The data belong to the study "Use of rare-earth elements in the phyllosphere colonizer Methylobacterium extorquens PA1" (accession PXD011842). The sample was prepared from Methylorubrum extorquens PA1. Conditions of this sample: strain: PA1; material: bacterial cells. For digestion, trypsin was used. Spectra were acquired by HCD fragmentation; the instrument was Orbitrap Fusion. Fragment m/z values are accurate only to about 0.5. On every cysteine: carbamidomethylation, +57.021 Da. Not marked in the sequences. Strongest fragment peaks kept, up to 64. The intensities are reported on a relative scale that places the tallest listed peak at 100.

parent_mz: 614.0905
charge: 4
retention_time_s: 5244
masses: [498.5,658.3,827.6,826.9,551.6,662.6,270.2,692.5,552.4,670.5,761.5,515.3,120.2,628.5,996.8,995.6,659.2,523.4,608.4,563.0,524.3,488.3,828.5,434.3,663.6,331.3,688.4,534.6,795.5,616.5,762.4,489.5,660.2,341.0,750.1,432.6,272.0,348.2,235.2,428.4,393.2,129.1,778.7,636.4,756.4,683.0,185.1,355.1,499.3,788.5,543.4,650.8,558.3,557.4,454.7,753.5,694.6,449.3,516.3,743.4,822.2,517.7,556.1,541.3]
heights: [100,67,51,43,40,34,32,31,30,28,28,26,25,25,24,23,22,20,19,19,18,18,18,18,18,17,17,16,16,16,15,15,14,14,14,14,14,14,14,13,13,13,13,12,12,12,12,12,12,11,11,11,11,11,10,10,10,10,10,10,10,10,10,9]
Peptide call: QVISIFLPGDLCDPHVFVLRK [99%]
Modified residues: only the fixed ones
Monoisotopic mass: 2452.3301 Da
Error: +1.1 ppm
Backbone bonds with an ion: 12 of 20
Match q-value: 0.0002
Species: Methylorubrum extorquens
Measured neutral mass: 2452.333 Da
Matched peaks: 120.2 = immonium F; 129.1 = y1-18; 341.0 = b3; 428.4 = b4; 498.5 = y8^2; 515.3 = y4; 516.3 = y4 isotope; 523.4 = b5-18; 541.3 = b5; 551.6 = y14^3; 556.1 = y9^2; 662.6 = y5; 663.6 = y5 isotope; 688.4 = b6; 692.5 = y11^2; 750.1 = y12^2; 761.5 = y6; 762.4 = y6 isotope; 778.7 = y13^2 or b14^2; 826.9 = y14^2; 995.6 = y8